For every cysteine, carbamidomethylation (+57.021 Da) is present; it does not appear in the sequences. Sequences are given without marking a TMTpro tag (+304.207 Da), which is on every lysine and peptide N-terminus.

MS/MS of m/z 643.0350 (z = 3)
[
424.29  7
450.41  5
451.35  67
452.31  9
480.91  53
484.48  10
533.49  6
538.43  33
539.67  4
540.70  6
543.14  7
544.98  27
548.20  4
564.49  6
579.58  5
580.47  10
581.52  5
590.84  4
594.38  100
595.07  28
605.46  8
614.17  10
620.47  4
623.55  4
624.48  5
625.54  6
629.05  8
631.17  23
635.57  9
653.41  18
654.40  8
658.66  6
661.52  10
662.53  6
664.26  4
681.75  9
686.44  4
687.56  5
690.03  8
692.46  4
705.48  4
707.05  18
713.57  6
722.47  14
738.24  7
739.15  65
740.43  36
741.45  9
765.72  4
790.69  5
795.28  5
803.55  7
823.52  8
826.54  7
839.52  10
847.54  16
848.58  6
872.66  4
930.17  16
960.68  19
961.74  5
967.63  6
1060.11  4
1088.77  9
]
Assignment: DLQWIQVSDSK - 99%
PTMs: only the fixed ones | Chemical formula: C74[13C]14H141N17[15N]4O26 | Precursor error: +6.4 ppm | Bonds covered: 9 of 10 | Protein: Kinesin-like protein KIF20B (KIF20B, Q96Q89) | Position in protein: 314-324 | Precursor neutral mass: 1926.083 Da | Residues whose order the peaks leave open: D1-L2
Fragment assignments: 594.38 is b(7)^2+, 451.35 is y(1), 739.15 is b(10)^2+, 480.91 is b(5)^2+, 740.43 is y(4), 538.43 is y(2), 544.98 is b(6)^2+, 960.68 is b(5), 653.41 is y(3), 847.54 is b(4), 722.47 is y(4)-H2O, 661.52 is b(3), 839.52 is y(5), 484.48 is y(6)^2+, 1088.77 is b(6), 741.45 is y(4) isotope, 452.31 is y(1) isotope, 654.40 is y(3) isotope, 533.49 is b(2), 848.58 is b(4) isotope, 967.63 is y(6), 961.74 is b(5) isotope

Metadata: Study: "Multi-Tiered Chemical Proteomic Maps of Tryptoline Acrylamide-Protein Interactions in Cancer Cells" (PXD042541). This sample is of Homo sapiens origin. Conditions of this sample: strain: Ramos; material: cells. Protease for the digest: trypsin. The fragmentation method was CID. Fragment m/z values are accurate only to about 0.5.